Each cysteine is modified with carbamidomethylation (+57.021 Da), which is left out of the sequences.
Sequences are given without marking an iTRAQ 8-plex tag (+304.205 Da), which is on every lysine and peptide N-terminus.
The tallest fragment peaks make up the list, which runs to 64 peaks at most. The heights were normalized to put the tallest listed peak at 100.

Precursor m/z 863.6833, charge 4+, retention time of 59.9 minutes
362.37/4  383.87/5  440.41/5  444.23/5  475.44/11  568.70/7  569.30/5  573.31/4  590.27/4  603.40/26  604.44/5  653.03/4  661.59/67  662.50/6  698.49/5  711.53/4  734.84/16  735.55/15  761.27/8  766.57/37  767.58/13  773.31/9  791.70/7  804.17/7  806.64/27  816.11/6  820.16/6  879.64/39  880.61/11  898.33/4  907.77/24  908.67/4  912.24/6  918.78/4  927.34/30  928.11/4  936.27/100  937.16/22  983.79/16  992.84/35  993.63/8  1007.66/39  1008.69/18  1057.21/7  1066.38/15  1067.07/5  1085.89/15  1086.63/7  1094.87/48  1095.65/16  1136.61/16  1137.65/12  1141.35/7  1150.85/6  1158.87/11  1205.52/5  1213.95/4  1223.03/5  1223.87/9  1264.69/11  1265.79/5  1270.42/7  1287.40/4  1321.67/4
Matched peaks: 698.49: y5, 1086.63: y8, 806.64: y13^2+, 907.77: y15^2+, 936.27: y16^2+, 992.84: y17^2+, 1066.38: y18^2+, 1094.87: y19^2+, 1158.87: y20^2+, 1223.03: y21^2+, 362.37: b1, 475.44: b2, 603.40: b3, 766.57: b4, 879.64: b5, 1007.66: b6, 1136.61: b7, 1264.69: b8, 661.59: b9^2+, 604.44: b3 M+1, 767.58: b4 M+1, 880.61: b5 M+1, 1008.69: b6 M+1, 1137.65: b7 M+1, 1265.79: b8 M+1
Putative peptide: GIQYLQEQGM[+15.9949]LGTTPEDIAQFLHQEER (confidence 0.99)
Modified residues: oxidation on M10; Precursor error: +0.2 ppm; Share of listed intensity explained: 66%; Bonds covered: 15 of 26; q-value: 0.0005; Order not fixed by the main ion series: P15-A19, Q20-L22, H23-R27

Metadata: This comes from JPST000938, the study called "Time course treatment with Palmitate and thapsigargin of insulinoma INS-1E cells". In terms of species, the sample is from Rattus rattus. Sample conditions: material: INS-1E insulinoma cells; strain: INS-1E. Cleaved with trypsin. For these measurements the instrument was LTQ Orbitrap Velos and fragmentation was done by CID. Low-resolution MS/MS; allow 0.5 m/z on fragment masses.